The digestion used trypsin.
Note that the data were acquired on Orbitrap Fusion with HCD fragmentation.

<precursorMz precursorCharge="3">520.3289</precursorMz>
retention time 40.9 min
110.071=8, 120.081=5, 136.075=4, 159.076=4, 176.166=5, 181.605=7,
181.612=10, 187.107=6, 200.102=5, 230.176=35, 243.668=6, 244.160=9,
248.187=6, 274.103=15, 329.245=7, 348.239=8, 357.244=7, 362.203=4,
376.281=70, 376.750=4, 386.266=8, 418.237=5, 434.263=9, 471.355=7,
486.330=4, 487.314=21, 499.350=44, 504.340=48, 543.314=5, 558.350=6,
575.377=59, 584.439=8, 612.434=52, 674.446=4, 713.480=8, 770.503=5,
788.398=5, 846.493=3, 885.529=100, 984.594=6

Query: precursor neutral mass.
The expression (m/z − 1.00728) × 3 evaluates to 1557.965 Da.

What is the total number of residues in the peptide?
11 residues.

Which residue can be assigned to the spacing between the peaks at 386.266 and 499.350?
The gap amounts to 113.084; the matching residue is leucine or isoleucine (L/I) at residue mass 113.084.

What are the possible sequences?
[TMT6plex]-VGLLTGDVAQK[TMT6plex] (prob. 0.99)

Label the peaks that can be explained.
* 885.53 = b7
* 376.28 = y1
* 575.38 = y3
* 612.43 = b4
* 504.34 = y2
* 499.35 = b3
* 487.31 = y2-NH3
* 244.16 = y2-NH3++
* 713.48 = b5
* 386.27 = b2
* 584.44 = a4
* 329.25 = b1
* 471.36 = a3
* 984.59 = b8
* 558.35 = y3-NH3
* 770.50 = b6
* 159.08 = int. TG
* 486.33 = y2-H2O
* 674.45 = y4
* 846.49 = y6

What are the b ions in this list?
b1, b2, b3, b4, b5, b6, b7 and b8.